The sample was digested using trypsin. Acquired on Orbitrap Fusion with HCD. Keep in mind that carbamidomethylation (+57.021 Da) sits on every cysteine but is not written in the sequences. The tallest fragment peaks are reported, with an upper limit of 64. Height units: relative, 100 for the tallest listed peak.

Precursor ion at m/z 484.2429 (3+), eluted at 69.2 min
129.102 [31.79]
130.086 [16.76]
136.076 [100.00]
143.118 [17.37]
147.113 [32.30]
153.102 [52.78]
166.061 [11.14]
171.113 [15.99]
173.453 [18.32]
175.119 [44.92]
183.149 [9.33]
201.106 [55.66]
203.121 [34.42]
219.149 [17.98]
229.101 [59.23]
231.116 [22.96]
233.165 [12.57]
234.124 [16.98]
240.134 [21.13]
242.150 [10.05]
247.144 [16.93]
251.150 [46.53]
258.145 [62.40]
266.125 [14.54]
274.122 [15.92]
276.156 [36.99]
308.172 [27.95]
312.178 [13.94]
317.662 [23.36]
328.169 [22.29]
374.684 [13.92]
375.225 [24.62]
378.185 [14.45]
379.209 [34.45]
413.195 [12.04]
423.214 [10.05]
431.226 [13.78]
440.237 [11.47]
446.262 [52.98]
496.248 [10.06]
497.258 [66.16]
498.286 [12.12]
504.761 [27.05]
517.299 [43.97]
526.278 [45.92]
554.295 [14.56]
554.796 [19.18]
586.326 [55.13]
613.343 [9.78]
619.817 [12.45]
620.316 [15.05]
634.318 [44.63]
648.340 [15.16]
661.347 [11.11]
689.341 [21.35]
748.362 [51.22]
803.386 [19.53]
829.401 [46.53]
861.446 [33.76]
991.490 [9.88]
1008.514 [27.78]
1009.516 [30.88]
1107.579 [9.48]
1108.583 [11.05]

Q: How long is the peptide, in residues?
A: Peptide length = 13 residues.

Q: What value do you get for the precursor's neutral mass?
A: It comes to 1449.707 Da, via (m/z − 1.00728) × 3.

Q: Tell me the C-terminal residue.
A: K, that is, lysine.

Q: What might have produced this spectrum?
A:
#1 LHGAFYNMAAVEK (prob. 99%)

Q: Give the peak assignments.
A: y1 = 147.113; y2 = 276.156; y3 = 375.225; y4 = 446.262; y5 = 517.299; y6 = 648.340; b2 = 251.150; b3 = 308.172; b4 = 379.209; b5 = 526.278; b6 = 689.341; b7 = 803.386; y1-H2O = 129.102; y1-NH3 = 130.086; y2-H2O = 258.145; a5 = 498.286; a6 = 661.347; internal-AAV = 242.150; internal-HGA = 266.125; internal-MAA = 274.122; internal-HGAF = 413.195; imm. Y = 136.076
Likely co-fragmented peptide: IPMVFLNHGQHR (3+), giving y1 = 175.119; y2 = 312.178; y3 = 440.237; y4 = 497.258; y5 = 634.318; y6 = 748.362; y7 = 861.446; y8 = 1008.514; y9 = 1107.579